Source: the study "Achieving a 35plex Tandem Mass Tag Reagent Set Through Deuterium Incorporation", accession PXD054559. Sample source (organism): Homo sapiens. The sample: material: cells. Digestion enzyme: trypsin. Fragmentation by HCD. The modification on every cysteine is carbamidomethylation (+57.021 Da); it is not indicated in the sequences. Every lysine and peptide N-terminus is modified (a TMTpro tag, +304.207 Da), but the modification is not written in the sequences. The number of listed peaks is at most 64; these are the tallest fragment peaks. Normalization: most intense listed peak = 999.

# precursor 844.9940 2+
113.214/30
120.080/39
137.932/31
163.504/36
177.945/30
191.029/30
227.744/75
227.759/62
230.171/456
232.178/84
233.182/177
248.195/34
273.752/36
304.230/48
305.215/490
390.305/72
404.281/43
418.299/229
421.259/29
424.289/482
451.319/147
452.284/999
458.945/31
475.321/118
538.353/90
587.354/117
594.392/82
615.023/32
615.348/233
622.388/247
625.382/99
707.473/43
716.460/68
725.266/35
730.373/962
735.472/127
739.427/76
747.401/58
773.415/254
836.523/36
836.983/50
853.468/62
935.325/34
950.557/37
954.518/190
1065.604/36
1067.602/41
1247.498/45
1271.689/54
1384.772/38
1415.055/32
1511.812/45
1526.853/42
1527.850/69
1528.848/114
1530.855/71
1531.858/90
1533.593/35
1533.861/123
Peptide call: LGFITNNSSK
How sure: 99%
PTMs: only the fixed ones
Calculated mass: 1687.9754 Da
Matched intensity: 30%
Bonds covered: 9 of 9
Protein match: Glycerol-3-phosphate phosphatase (PGP, A6NDG6)
Location: 63-72
Taxon: Homo sapiens
Measured neutral mass: 1687.973 Da
Residues whose order the peaks leave open: none
Ion assignments: 451.319 [y(1)], 538.353 [y(2)], 625.382 [y(3)], 739.427 [y(4)], 853.468 [y(5)], 954.518 [y(6)], 1067.602 [y(7)], 1271.689 [y(9)], 418.299 [b(1)], 475.321 [b(2)], 622.388 [b(3)], 735.472 [b(4)], 836.523 [b(5)], 950.557 [b(6)], 390.305 [a(1)], 594.392 [a(3)], 707.473 [a(4)], 120.080 [imm(F)], 305.215 [cleaved tag]